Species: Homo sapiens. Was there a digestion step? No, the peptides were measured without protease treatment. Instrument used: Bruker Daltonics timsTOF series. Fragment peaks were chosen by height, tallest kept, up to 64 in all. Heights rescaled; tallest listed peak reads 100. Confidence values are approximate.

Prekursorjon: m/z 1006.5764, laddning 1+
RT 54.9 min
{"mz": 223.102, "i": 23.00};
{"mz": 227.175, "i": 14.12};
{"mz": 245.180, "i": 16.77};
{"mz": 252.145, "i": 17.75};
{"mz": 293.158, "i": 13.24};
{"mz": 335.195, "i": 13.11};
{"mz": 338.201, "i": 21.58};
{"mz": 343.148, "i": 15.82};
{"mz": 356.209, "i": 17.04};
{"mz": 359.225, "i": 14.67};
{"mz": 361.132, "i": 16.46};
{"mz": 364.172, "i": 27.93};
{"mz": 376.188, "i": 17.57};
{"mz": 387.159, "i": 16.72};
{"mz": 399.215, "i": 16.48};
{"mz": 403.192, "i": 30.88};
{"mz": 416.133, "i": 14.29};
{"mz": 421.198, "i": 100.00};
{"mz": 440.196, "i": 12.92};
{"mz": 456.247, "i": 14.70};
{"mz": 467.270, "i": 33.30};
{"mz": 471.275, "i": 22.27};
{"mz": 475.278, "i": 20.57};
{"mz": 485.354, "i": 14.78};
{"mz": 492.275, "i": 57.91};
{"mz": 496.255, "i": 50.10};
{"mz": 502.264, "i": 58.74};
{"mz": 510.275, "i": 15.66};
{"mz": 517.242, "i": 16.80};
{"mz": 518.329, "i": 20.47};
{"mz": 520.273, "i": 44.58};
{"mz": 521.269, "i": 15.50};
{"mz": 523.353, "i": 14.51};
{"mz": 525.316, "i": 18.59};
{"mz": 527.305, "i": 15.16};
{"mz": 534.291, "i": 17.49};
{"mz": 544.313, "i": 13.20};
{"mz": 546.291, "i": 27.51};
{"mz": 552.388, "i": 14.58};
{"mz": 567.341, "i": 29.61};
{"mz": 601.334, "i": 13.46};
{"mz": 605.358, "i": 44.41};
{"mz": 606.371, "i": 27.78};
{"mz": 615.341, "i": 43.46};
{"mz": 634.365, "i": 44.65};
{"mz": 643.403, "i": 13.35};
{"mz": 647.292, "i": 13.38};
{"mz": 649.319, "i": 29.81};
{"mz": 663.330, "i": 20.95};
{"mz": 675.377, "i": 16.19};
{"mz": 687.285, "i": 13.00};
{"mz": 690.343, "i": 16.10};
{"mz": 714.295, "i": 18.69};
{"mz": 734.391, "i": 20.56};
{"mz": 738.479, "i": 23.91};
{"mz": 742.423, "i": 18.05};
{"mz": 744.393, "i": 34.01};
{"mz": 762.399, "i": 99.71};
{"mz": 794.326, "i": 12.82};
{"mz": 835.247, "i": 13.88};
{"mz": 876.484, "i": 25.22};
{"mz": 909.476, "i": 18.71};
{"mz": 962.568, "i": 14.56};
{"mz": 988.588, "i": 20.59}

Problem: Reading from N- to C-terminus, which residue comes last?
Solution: L/I = leucine or isoleucine.

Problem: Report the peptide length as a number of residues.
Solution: Residue count: 9.

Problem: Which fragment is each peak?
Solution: 245.180 -> y2, 643.403 -> y6, 364.172 -> b3, 421.198 -> b4, 520.273 -> b5, 762.399 -> b7, 227.175 -> y2-H2O, 738.479 -> y7-H2O, 403.192 -> b4-H2O, 502.264 -> b5-H2O, 615.341 -> b6-H2O, 744.393 -> b7-H2O, 223.102 -> a2, 492.275 -> a5, 988.588 -> precursor-H2O, 399.215 -> GVIE internal, 521.269 -> b5 isotope

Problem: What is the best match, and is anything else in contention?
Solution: SYLGVIELI [secure, 99%]

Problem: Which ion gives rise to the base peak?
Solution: m/z 421.198 corresponds to b4, i.e. the first 4 residues (SYLG), charge 1+.

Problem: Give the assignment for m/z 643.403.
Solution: m/z 643.403 is y6: the last 6 residues (GVIELI), charge 1+.

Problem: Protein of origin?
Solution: EMILIN-2 (EMILIN2, Q9BXX0), residues 361 to 369.

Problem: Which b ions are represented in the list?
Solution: b3, b4, b5 and b7.